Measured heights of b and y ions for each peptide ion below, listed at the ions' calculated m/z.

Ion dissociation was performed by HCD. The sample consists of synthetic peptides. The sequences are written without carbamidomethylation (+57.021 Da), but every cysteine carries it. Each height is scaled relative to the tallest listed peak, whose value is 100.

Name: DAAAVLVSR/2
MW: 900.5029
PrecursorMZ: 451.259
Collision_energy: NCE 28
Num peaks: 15
175.119 6 y1
187.071 86 b2
258.108 80 b3
262.151 13 y2
287.190 7 y5^2
322.708 1 y6^2
329.146 47 b4
358.227 1 y7^2
361.219 35 y3
428.214 11 b5
474.303 100 y4
541.298 3 b6
573.372 96 y5
644.409 91 y6
715.446 66 y7

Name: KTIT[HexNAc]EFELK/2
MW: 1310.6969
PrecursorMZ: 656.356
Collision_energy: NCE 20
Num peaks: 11
147.113 15 y1
230.150 7 b2
260.197 74 y2
536.308 4 y4
647.361 100 b4
776.404 3 b5
969.478 5 y6
1052.515 49 b7
1082.562 10 y7
1165.599 10 b8
1183.609 50 y8

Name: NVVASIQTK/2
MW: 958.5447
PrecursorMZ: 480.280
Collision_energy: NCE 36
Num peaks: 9
147.113 11 y1
214.119 88 b2
248.160 35 y2
313.187 21 b3
376.219 42 y3
489.303 23 y4
576.335 47 y5
647.372 87 y6
746.441 100 y7